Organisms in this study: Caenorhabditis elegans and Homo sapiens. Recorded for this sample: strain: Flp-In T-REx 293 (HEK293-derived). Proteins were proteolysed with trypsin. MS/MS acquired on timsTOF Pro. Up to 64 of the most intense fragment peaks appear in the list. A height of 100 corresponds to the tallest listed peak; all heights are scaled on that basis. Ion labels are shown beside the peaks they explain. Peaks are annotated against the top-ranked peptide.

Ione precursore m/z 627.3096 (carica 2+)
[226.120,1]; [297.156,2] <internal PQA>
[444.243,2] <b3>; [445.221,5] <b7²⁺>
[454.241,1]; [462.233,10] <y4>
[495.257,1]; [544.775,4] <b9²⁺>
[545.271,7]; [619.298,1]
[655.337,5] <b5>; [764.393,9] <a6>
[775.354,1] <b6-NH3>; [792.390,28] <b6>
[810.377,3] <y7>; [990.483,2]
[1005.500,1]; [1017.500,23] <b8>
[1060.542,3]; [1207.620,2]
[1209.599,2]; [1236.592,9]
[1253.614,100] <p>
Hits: {"TWRPNHPQAF": 0.99}
Molecular formula: C58H80N18O14 | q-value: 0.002 | From protein: Thyroid transcription factor 1-associated protein 26 (CCDC59, Q9P031) | Protein positions: 36-45 | Organism: Homo sapiens | Measured neutral mass: 1252.605 Da